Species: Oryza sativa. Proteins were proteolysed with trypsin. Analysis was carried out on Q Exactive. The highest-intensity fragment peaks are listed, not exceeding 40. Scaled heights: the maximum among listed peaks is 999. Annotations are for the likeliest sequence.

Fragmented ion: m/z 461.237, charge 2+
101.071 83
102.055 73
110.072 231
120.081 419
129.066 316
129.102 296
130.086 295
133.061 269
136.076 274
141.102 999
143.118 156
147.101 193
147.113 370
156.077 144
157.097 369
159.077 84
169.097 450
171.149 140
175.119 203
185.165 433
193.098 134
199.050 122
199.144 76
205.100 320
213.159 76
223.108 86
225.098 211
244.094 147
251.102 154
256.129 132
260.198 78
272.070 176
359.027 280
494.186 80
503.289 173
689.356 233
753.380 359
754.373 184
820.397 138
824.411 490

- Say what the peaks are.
  147.113	y1
260.198	y2
503.289	y4
753.380	y6
824.411	y7
169.097	b2
256.129	b3
129.102	y1-H2O
130.086	y1-NH3
141.102	a2
494.186	int SYDQ
101.071	immonium Q
136.076	immonium Y

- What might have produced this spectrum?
    PASYDQIK (prob. 99%)

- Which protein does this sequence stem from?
  Glyceraldehyde-3-phosphate dehydrogenase 2, cytosolic (GAPC2, Q7FAH2), residues 254 to 261 (not unique: other genes encoding it, 4).

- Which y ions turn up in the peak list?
  y1, y2, y4, y6 and y7.